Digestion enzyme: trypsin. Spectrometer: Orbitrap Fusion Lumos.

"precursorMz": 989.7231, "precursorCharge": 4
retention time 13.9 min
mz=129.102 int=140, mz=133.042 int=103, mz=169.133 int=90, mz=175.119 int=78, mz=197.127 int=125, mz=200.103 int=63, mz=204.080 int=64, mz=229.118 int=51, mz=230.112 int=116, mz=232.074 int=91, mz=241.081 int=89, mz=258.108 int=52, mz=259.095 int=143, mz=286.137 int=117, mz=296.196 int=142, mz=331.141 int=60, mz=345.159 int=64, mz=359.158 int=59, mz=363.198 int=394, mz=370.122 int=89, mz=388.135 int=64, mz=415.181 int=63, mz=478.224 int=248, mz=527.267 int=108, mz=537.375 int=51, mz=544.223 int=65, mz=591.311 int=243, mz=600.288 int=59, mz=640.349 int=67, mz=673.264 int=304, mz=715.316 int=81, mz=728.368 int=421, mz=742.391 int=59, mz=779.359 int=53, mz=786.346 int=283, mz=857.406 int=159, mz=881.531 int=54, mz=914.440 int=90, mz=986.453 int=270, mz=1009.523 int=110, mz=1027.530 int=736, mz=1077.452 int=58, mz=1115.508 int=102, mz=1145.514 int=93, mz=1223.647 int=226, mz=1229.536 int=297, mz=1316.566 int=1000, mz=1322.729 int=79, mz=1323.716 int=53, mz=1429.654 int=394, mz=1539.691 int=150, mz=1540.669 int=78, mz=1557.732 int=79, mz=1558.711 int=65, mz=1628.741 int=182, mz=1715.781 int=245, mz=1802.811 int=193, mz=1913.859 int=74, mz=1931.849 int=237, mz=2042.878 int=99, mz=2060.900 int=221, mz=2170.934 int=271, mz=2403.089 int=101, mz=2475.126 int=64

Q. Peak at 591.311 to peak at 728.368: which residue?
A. With a residue mass of 137.059, histidine (H) matches the gap of 137.057.

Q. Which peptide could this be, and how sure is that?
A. ADVEEEIKIPVVC[Carbamidomethyl]ALTQEESSAQLSNEEEHLDSTR
ID confidence: 0.99
Runners-up: none in contention

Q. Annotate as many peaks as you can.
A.
imm C(cam)	133.04
PV-CO internal	169.13
y(1)+	175.12
PV internal	197.13
AQ internal	200.10
C[Carbamidomethyl]A-CO internal	204.08
VE internal	229.12
TQ internal	230.11
C[Carbamidomethyl]A internal	232.07
QE internal	258.11
b(3)+	286.14
PVV internal	296.20
VC[Carbamidomethyl]A internal	331.14
C[Carbamidomethyl]AL internal	345.16
TQE internal	359.16
y(3)+	363.20
EEE-H2O internal	370.12
EEE internal	388.14
b(4)+	415.18
y(4)+	478.22
PVVC[Carbamidomethyl]A internal	527.27
b(5)+	544.22
y(5)+	591.31
PVVC[Carbamidomethyl]AL internal	640.35
b(6)+	673.26
y(6)+	728.37
y(13)++	779.36
b(7)+	786.35
y(7)+	857.41
b(8)+	914.44
y(8)+	986.45
b(9)-H2O+	1009.52
b(9)+	1027.53
y(20)++	1145.51
b(11)+	1223.65
y(10)+	1229.54
y(11)+	1316.57
b(12)+	1322.73
y(12)+	1429.65
y(13)-H2O+	1539.69
y(13)-NH3+	1540.67
y(14)+	1628.74
y(15)+	1715.78
y(16)+	1802.81
y(17)-H2O+	1913.86
y(17)+	1931.85
y(18)-H2O+	2042.88
y(18)+	2060.90
y(19)-H2O+	2170.93
y(21)+	2403.09